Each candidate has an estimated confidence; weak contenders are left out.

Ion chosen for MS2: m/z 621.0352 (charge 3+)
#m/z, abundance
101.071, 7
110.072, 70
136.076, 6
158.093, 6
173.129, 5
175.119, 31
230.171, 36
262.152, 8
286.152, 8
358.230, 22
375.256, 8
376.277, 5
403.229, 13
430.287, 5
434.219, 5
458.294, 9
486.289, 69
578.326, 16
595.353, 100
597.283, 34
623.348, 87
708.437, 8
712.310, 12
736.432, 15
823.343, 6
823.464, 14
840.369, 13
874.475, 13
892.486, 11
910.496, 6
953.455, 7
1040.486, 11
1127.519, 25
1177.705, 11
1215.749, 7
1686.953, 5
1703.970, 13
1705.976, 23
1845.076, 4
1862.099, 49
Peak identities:
y1	175.119
b2	430.287
b7	1215.749
b11	1686.953
y1-NH3	158.093
immonium Q	101.071
whole tag	230.171
Peptide: [TMT6plex]-SLLNNSK[TMT6plex]LEQTR 0.90
Modified residues: a TMT 6/10/11-plex tag on the N-terminus and a TMT 6/10/11-plex tag on K7
Formula: C74[13C]8H143N21[15N]2O25
Calculated monoisotopic mass: 1860.0835 Da
Precursor mass error: +0.2 ppm
Bond coverage: 3 of 11
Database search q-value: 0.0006
Protein match: Girdin (CCDC88A, Q3V6T2)
Neutral mass: 1860.084 Da

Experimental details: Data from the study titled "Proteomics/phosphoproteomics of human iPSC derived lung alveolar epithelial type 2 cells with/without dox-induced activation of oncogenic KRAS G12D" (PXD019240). The biological source of the sample is Homo sapiens. The sample: strain: iPSC line with NKX2-1 GFP and SFTPC tdTomato reporters; material: iPSC-derived alveolar epithelial type 2 cells; genotype: doxycycline-inducible KRAS G12D in AAVS1; extract: whole proteome; tmt mix: doxycycline vs vehicle. Digestion was done with trypsin. Acquisition was done on Q Exactive HF-X. Fragment m/z values are singly charged equivalents where a charge could be assigned, and as recorded otherwise.